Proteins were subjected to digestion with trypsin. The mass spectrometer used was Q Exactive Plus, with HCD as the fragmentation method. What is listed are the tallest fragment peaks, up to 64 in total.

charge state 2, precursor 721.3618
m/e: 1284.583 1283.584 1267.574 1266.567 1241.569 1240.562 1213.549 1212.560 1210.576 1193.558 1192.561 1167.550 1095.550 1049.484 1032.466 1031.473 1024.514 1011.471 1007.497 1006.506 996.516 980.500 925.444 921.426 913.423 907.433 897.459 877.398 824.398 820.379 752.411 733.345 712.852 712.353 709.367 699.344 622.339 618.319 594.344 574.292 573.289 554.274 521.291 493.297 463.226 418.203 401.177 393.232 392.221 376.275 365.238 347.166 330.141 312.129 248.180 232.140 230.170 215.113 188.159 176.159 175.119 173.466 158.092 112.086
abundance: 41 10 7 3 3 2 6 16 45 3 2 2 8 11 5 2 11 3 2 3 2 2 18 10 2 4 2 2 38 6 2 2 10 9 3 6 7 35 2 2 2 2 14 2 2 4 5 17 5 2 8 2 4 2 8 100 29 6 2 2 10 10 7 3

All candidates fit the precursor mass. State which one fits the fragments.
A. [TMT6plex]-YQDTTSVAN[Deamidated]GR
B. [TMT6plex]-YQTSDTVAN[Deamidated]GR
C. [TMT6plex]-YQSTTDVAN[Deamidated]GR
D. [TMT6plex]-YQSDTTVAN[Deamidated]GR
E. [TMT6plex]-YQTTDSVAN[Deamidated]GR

Choose B, [TMT6plex]-YQTSDTVAN[Deamidated]GR. Ion matches (b and y): 12 for A, 18 for B, 14 for C, 14 for D and 14 for E.

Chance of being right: 99%
Matched peaks: y1+ at 175.119, y2+ at 232.140, y3+ at 347.166, y4+ at 418.203, y6+ at 618.319, y7+ at 733.345, y8+ at 820.379, y9+ at 921.426, y10+ at 1049.484, b1+ at 393.232, b2+ at 521.291, b3+ at 622.339, b4+ at 709.367, b5+ at 824.398, b6+ at 925.444, b7+ at 1024.514, b8+ at 1095.550, b9+ at 1210.576, y1-NH3+ at 158.092, y2-NH3+ at 215.113, y3-NH3+ at 330.141, y4-NH3+ at 401.177, y10-H2O+ at 1031.473, y10-NH3+ at 1032.466, b6-H2O+ at 907.433, b7-H2O+ at 1006.506, b9-H2O+ at 1192.561, b9-NH3+ at 1193.558, a1+ at 365.238, a2+ at 493.297, a3+ at 594.344, a7+ at 996.516, precursor-H2O++ at 712.353, precursor-NH3++ at 712.852, imm(R-NH3) at 112.086, tag ion at 230.170